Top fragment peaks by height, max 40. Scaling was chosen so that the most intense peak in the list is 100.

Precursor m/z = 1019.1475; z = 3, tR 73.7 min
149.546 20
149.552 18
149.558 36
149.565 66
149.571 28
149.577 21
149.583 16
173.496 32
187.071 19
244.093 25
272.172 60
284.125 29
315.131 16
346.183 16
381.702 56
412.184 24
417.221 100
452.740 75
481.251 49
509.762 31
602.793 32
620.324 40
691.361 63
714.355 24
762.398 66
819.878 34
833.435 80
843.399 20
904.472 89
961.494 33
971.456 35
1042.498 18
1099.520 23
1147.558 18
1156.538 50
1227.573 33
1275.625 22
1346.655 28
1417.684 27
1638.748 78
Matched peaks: 904.472 -> b(7) | 833.435 -> b(6) | 1638.748 -> y(19) | 762.398 -> b(5) | 691.361 -> b(4) | 272.172 -> y(2) | 1156.538 -> y(14) | 620.324 -> b(3) | 971.456 -> y(11) | 819.878 -> y(19)(2+) | 961.494 -> b(8) | 1227.573 -> y(15) | 284.125 -> int(PGE) | 1346.655 -> b(13) | 1417.684 -> b(14) | 244.093 -> int(GGE) | 714.355 -> y(8) | 412.184 -> int(PGEQ) | 1099.520 -> y(13) | 1275.625 -> b(12) | 843.399 -> y(9) | 187.071 -> int(GE) | 1147.558 -> b(10) | 1042.498 -> y(12) | 315.131 -> int(GEQ)
Proposed peptide: [+304.2071]-DEAAAAAGGEGAAAPGEQAGGAGAEGAAGGEPR, 0.99
PTMs: a TMTpro tag on the N-terminus
Theoretical neutral mass: 3054.4200 Da
Mass error: +0.2 ppm
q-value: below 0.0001
Species: Mus musculus
Measured neutral mass: 3054.421 Da

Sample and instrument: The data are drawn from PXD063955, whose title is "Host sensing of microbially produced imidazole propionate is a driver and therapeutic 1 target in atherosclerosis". Organism of origin: Mus musculus. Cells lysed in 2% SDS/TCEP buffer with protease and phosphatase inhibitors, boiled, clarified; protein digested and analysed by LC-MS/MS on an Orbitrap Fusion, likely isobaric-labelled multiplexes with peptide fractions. The protease here was trypsin. How were the spectra acquired? On Orbitrap Fusion, using HCD.